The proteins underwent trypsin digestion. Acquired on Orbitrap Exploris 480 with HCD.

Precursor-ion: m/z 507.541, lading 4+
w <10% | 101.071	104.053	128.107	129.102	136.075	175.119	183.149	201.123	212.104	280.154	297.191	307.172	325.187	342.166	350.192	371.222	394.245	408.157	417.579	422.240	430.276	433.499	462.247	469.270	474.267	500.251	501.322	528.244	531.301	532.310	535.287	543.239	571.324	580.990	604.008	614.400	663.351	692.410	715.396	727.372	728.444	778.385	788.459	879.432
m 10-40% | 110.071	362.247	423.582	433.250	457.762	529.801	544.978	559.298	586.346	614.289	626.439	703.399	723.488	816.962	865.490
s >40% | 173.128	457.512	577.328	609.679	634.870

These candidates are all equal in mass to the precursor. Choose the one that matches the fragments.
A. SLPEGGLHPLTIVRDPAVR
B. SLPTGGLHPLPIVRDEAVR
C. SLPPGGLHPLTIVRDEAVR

C - SLPPGGLHPLTIVRDEAVR. Matched b and y ions: 5 for A, 6 for B and 15 for C.

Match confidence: 99%
Peak assignments:
* 110.071 = immonium H
* 173.128 = a2
* 175.119 = y1
* 201.123 = b2
* 212.104 = int(PGG)
* 325.187 = int(PGGL)
* 422.240 = int(PPGGL)
* 423.582 = y11^3
* 433.250 = y16^4
* 433.499 = y16^4 iso1
* 457.512 = y17^4
* 457.762 = y17^4 iso1
* 462.247 = int(PGGLH)
* 469.270 = y12^3
* 474.267 = y4
* 529.801 = y9^2
* 544.978 = y15^3
* 559.298 = int(PPGGLH)
* 577.328 = y16^3
* 586.346 = y10^2
* 609.679 = y17^3
* 634.870 = y11^2
* 703.399 = y12^2
* 788.459 = y14^2
* 816.962 = y15^2
* 865.490 = y16^2